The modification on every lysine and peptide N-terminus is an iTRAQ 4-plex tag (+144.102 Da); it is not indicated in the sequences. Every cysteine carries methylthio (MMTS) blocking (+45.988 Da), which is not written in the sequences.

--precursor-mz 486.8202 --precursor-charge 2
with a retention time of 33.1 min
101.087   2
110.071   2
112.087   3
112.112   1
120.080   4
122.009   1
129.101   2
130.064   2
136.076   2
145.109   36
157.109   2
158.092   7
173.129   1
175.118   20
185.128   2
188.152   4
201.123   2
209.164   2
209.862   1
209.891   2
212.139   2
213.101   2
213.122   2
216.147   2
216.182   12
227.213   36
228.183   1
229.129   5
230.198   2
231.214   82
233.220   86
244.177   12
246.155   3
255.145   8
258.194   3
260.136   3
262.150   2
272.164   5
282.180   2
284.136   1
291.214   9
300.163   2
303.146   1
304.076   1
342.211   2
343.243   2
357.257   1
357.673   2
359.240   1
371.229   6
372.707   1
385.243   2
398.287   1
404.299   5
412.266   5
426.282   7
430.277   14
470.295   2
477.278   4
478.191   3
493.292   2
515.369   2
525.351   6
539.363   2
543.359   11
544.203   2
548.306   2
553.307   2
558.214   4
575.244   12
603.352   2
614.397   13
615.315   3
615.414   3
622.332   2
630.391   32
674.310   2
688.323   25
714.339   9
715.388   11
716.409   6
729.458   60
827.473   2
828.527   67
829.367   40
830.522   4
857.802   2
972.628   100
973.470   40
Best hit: VVSLAIAR
ID confidence: confident, 99%
Other candidates: n/a
Calculated monoisotopic mass: 971.6250 Da; Bond coverage: 7 of 7; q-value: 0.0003; Precursor neutral mass: 971.626 Da; Order not shown by the fragments: none
Peak assignments:
  112.087 imm(R-17)
  145.109 tag ion
  157.109 y_1-18
  158.092 y_1-17
  175.118 y_1
  216.182 a_1
  229.129 y_2-17
  244.177 b_1
  246.155 y_2
  342.211 y_3-17
  343.243 b_2
  359.240 y_3
  371.229 internal VSLA
  385.243 internal SLAI
  412.266 b_3-18
  430.277 b_3
  515.369 a_4
  525.351 b_4-18
  543.359 b_4
  614.397 b_5
  630.391 y_6
  729.458 y_7
  972.628 parent

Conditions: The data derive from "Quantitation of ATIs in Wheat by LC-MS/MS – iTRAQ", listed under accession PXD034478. The study's record names Triticum aestivum and Triticum turgidum subsp. durum. The protein sample was treated with trypsin for digestion. Instrument | Q Exactive HF.